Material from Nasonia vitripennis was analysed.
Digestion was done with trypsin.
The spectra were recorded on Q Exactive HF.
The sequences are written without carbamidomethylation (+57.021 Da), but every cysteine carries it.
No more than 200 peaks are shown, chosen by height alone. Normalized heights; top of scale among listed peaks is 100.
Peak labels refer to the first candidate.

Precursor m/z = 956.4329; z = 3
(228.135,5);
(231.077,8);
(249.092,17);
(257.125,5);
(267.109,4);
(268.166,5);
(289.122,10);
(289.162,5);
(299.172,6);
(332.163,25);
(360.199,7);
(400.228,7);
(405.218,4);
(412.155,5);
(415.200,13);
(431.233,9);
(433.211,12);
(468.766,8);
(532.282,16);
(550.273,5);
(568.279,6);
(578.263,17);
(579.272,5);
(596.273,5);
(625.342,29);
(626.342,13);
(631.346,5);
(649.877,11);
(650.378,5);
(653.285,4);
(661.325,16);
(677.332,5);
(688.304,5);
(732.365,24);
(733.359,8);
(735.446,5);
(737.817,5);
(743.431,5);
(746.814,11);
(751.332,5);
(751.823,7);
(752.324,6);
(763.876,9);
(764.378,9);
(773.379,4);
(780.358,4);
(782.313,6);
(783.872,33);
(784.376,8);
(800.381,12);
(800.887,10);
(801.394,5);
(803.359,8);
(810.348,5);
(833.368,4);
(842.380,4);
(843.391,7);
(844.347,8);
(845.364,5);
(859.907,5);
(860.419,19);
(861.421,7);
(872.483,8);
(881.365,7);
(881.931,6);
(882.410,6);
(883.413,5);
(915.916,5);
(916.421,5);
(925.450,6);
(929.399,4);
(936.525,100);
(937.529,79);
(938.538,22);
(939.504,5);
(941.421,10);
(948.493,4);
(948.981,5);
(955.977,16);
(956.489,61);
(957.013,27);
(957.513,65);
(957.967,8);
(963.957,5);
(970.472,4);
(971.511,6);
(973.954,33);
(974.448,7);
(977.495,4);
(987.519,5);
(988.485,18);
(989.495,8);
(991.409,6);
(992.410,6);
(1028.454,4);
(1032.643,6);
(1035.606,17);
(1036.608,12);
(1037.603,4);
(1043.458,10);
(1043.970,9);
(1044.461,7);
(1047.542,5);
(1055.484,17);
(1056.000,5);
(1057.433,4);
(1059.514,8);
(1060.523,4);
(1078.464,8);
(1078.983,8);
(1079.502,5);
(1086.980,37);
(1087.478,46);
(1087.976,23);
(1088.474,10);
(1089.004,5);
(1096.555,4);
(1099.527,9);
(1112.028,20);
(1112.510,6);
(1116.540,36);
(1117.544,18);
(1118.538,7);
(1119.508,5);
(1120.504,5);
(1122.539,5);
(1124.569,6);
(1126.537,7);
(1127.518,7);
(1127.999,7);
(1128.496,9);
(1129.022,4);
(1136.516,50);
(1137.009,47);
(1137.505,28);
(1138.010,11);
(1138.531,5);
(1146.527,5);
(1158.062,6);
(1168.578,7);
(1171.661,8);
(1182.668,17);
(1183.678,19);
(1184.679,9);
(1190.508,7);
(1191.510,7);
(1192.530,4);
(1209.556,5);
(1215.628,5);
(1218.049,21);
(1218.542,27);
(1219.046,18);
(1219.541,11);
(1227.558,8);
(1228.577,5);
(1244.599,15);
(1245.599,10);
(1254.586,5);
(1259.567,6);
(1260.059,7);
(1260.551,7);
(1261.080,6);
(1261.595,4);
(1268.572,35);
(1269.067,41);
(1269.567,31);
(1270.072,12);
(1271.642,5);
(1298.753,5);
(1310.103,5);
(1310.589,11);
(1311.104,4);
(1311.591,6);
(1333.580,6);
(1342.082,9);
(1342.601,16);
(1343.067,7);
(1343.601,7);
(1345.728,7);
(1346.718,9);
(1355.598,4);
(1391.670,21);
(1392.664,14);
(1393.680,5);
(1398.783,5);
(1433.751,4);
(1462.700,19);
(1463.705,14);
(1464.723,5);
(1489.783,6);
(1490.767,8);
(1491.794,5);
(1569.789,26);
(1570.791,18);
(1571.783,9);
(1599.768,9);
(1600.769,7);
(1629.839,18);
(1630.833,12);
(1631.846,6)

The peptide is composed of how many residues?
Residue count: 25.

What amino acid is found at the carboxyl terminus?
R = arginine.

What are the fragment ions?
y2 at 289.162, y3 at 360.199, y4 at 431.233, y5 at 532.282, y6 at 661.325, y7 at 732.365, y8 at 860.419, y9 at 988.485, y10 at 1059.514, y11 at 1116.540, y12 at 1244.599, y13 at 1391.670, y14 at 1462.700, y15 at 1599.768, y15(2+) at 800.381, y16(2+) at 881.931, y18(2+) at 1043.458, y19(2+) at 1086.980, y20(2+) at 1136.516, y21(2+) at 1218.049, y22(2+) at 1268.572, y23(2+) at 1342.082, b3 at 332.163, b4 at 433.211, b5 at 596.273, y8-NH3 at 843.391, y9-H2O at 970.472, y11-NH3 at 1099.527, y12-NH3 at 1227.558, y19-NH3(2+) at 1078.464, y20-H2O(2+) at 1127.518, y20-NH3(2+) at 1127.999, y22-H2O(2+) at 1259.567, y23-NH3(2+) at 1333.580, b3-CH4SO at 268.166, b4-H2O at 415.200, b5-H2O at 578.263, b6-CH4SO at 631.346, b6-H2O at 677.332, b7-H2O at 764.378, b13-H2O(2+) at 803.359, a4 at 405.218, a5 at 568.279, internal-M(+15.99)T-H2O at 231.077, internal-M(+15.99)T at 249.092, internal-QQ at 257.125, internal-M(+15.99)TY at 412.155, b5-H2O+i at 579.272, y15(2+)+i at 800.887, y15(2+)+2i at 801.394, y8+i at 861.421, y9+i at 989.495, y10+i at 1060.523, y19(2+)+i at 1087.478, y19(2+)+2i at 1087.976, y19(2+)+3i at 1088.474, y11+i at 1117.544, y20-NH3(2+)+i at 1128.496, y20(2+)+i at 1137.009, y20(2+)+2i at 1137.505, y20(2+)+3i at 1138.010, y21(2+)+i at 1218.542, y21(2+)+2i at 1219.046, y21(2+)+3i at 1219.541, y12+i at 1245.599, y22-H2O(2+)+i at 1260.059, y22-H2O(2+)+2i at 1260.551, y22(2+)+i at 1269.067, y22(2+)+2i at 1269.567, y22(2+)+3i at 1270.072, y13+i at 1392.664, y14+i at 1463.705, y15+i at 1600.769

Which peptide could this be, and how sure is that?
AIM(+15.99)TYVSCYYHAFQGAQQAETAANR [99%]

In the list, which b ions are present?
b3, b4 and b5.

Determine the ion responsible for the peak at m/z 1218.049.
The ion observed at m/z 1218.049 is y21(2+). It represents the last 21 residues (YVSCYYHAFQGAQQAETAANR), charge 2+.

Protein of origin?
Alpha-actinin, sarcomeric (A0A7M7QBT2), residues 236 to 260.

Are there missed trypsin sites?
No missed sites.